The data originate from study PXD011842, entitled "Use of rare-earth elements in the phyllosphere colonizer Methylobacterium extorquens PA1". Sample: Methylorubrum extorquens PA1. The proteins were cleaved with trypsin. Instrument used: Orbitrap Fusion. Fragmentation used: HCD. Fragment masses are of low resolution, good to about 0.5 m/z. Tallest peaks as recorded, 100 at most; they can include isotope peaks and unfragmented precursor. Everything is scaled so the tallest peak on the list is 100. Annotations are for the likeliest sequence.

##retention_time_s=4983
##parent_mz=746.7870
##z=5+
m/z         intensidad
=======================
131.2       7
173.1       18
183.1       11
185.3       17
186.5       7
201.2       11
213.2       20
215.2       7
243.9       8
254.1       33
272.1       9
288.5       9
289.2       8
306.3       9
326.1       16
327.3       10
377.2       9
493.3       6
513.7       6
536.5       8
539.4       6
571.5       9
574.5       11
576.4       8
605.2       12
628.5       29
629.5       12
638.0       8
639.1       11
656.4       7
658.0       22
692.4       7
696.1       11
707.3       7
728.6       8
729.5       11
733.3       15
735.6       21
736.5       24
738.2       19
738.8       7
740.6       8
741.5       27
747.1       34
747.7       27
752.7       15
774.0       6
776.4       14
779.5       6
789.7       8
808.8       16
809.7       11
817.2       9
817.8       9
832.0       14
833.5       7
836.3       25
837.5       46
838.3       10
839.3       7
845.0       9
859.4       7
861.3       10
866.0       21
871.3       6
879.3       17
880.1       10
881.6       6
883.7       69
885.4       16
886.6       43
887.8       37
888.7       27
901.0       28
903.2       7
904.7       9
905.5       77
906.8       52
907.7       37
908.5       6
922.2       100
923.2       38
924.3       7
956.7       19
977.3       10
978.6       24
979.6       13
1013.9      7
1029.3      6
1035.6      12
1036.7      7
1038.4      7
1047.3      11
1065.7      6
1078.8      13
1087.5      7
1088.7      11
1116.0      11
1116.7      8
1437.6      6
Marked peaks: y4 (576.4); y11++ (658.0); y12++ (707.3); y17++ (922.2); y18++ (978.6); y19++ (1047.3); y26+++ (977.3); b2 (201.2); b3 (272.1); y7-H2O (885.4); b2-H2O (183.1); b3-H2O (254.1); a2 (173.1)
Ranked matches:
  ISALDEGDLRPDQVQHIATSLGVPAQDVIDMNRR [confident, 99%]
Modified residues: none | Elemental formula: C157H261N49O54S | Calculated mass: 3728.8904 Da | Precursor error: +2.2 ppm | Intensity explained: 17% | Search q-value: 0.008 | From protein: RNA polymerase sigma factor RpoH (rpoH, A0A1S1NZY0) | Taxon: Methylorubrum extorquens | Precursor neutral mass: 3728.899 Da